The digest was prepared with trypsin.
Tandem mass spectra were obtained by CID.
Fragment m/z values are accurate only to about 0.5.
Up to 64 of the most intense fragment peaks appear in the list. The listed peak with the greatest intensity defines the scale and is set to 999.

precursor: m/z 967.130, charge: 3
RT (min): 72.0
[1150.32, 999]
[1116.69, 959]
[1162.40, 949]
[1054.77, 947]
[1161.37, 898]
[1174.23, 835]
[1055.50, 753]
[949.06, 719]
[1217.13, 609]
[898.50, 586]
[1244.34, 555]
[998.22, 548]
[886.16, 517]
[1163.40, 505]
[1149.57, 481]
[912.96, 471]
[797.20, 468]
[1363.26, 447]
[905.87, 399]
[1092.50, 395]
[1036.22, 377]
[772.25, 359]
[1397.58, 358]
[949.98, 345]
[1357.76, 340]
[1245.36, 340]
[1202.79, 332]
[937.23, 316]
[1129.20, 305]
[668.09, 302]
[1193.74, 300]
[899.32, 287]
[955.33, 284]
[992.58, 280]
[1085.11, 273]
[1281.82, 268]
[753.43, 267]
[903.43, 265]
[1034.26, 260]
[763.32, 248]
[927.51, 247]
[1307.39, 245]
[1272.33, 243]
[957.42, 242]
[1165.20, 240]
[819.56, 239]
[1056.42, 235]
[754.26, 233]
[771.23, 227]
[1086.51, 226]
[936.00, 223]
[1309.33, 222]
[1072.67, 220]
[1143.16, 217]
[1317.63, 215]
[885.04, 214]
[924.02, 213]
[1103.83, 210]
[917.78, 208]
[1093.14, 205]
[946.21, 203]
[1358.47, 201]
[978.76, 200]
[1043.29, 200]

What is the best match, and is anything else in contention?
1. IHYTNTSGVLTLEILDCQTEDGGTYR, firm, 99%

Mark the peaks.
y6: 668.09
b14++: 772.25
y7: 797.20
b15-H2O++: 819.56
b16++: 886.16
y8: 898.50
y8 M+1: 899.32
b18-H2O++: 992.58
b10: 1086.51
b20++: 1116.69
y10: 1129.20
b21-H2O++: 1165.20
b21++: 1174.23
b22++: 1202.79
y11: 1244.34
y11 M+1: 1245.36
b24++: 1281.82
y12: 1357.76
b25++: 1363.26

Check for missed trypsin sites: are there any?
No site was missed.